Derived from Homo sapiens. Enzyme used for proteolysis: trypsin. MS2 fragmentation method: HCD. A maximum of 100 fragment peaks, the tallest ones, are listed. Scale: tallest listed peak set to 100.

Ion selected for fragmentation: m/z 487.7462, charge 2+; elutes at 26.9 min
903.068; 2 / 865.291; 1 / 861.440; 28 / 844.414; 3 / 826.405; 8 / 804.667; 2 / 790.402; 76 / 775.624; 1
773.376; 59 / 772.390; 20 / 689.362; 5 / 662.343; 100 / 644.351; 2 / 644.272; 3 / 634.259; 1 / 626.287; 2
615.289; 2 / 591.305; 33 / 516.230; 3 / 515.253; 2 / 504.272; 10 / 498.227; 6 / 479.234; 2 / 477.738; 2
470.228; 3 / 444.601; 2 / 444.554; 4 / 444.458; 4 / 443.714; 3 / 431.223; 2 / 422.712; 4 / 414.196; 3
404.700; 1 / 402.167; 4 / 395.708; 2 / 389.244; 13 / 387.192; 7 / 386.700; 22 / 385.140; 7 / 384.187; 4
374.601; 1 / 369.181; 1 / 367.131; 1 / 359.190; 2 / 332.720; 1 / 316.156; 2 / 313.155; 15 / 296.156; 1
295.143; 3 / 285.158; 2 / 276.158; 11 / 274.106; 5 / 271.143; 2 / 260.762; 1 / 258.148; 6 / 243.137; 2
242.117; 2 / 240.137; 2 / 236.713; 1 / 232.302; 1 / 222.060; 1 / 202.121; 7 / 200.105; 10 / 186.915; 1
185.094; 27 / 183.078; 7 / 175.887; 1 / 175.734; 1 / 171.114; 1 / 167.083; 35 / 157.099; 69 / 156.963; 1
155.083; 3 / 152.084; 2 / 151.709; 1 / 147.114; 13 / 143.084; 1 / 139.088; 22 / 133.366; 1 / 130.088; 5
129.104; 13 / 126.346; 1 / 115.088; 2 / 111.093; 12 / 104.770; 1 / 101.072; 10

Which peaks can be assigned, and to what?
147.114 is y1 +K; 276.158 is y2 +E; 389.244 is y3 +L; 504.272 is y4 +D; 591.305 is y5 +S; 296.156 is y5++; 662.343 is y6 +A; 790.402 is y7 +Q; 395.708 is y7++; 861.440 is y8 +A; 431.223 is y8++; 185.094 is b2 +[Acetyl]-AA; 313.155 is b3 +Q; 129.104 is y1-H2O; 130.088 is y1-NH3; 258.148 is y2-H2O; 772.390 is y7-H2O; 773.376 is y7-NH3; 386.700 is y7-H2O++; 387.192 is y7-NH3++; 844.414 is y8-NH3; 422.712 is y8-NH3++; 167.083 is b2-H2O; 295.143 is b3-H2O; 157.099 is a2; 285.158 is a3; 479.234 is p-NH3++; 200.105 is int AQ; 243.137 is int LE; 271.143 is int AQA; 274.106 is int ASD; 316.156 is int SDL; 402.167 is int QASD; 101.072 is Imm-Q

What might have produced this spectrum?
[Acetyl]-AAQASDLEK
Estimated probability: 99%

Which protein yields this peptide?
Transaldolase (TALDO1, P37837), residues 278 to 286.